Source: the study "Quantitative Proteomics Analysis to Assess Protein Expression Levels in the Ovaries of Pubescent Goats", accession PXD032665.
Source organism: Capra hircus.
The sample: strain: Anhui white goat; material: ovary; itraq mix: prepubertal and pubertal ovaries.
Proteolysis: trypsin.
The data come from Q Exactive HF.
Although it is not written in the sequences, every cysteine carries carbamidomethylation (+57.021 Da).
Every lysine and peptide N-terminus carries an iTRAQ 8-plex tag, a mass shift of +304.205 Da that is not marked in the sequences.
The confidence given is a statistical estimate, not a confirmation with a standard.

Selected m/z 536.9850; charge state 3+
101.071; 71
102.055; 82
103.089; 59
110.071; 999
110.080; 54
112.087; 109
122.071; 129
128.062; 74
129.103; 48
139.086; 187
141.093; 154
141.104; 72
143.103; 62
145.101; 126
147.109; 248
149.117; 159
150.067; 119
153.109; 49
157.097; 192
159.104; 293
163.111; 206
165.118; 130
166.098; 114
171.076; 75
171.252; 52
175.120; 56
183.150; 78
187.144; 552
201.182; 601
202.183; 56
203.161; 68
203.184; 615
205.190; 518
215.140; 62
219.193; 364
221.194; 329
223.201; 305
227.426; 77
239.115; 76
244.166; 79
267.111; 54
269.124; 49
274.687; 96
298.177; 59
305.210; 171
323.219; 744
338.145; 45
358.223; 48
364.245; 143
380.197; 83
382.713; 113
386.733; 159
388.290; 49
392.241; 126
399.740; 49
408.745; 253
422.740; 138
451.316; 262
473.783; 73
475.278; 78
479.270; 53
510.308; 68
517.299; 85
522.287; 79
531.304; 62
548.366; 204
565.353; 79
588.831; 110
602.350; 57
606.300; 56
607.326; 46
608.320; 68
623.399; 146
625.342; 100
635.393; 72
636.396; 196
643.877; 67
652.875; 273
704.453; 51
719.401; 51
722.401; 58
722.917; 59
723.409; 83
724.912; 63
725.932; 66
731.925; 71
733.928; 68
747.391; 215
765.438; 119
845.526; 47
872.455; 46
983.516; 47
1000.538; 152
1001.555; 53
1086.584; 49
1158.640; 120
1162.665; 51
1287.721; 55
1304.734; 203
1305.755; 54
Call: SSERPLSPK, very likely, 90%
Share of listed intensity explained: 14%; Bonds covered: 7 of 8; Protein: Rac/Cdc42 guanine nucleotide exchange factor 6 (ARHGEF6, A0A452DK22); Position in protein: 243-251; Organism: Capra hircus; Precursor neutral mass: 1607.933 Da; Order not fixed by the main ion series: P5-L6
Assignments: immonium E = 102.055, immonium R-NH3 = 112.087, y2^2 = 274.687, tag ion = 305.210, a1 = 364.245, b4^2 = 382.713, b1 = 392.241, y1 = 451.316, b2 = 479.270, b7-H2O^2 = 522.287, b7^2 = 531.304, y2 = 548.366, b3 = 608.320, y3 = 635.393, b4-NH3 = 747.391, y5 = 845.526, b8 = 1158.640